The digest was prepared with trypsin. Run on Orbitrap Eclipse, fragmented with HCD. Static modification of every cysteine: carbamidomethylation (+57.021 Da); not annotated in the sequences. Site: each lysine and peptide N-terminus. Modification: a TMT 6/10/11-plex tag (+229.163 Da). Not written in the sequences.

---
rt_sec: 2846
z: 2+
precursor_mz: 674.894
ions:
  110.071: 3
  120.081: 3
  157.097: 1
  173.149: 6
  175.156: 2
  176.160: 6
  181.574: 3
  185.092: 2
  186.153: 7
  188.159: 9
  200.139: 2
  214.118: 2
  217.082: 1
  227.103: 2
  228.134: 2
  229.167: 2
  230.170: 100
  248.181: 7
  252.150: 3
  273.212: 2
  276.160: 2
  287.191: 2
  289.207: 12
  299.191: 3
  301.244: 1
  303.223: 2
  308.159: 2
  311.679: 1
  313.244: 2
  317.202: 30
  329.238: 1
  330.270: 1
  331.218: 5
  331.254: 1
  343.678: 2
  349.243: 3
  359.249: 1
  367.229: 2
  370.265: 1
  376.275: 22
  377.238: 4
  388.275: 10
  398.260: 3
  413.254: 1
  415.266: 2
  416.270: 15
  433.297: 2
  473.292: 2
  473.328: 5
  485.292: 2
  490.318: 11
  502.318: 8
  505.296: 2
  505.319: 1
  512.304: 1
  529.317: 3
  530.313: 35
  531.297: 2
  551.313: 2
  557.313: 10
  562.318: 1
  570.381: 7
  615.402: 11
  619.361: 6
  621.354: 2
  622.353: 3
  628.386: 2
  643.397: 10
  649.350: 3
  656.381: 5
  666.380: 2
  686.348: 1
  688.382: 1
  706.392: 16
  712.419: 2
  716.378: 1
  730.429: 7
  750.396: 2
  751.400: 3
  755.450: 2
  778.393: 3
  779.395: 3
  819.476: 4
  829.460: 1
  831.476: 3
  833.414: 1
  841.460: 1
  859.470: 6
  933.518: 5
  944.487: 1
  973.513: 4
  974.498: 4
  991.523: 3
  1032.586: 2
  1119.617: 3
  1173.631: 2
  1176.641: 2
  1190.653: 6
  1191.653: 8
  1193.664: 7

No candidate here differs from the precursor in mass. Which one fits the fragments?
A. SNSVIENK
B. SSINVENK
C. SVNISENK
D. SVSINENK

C
Looking at matched b and y ions, we get 8 for A, 8 for B, 14 for C and 10 for D.

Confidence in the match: high, 99%
Ion assignments: {"376.275": "y1", "490.318": "y2", "619.361": "y3", "706.392": "y4", "819.476": "y5", "933.518": "y6", "1032.586": "y7", "317.202": "b1", "416.270": "b2", "530.313": "b3", "643.397": "b4", "730.429": "b5", "859.470": "b6", "973.513": "b7", "359.249": "y1-NH3", "473.292": "y2-NH3", "688.382": "y4-H2O", "398.260": "b2-H2O", "512.304": "b3-H2O", "712.419": "b5-H2O", "841.460": "b6-H2O", "289.207": "a1", "388.275": "a2", "502.318": "a3", "615.402": "a4", "831.476": "a6", "666.380": "precursor-NH3(2+)", "230.170": "intact tag"}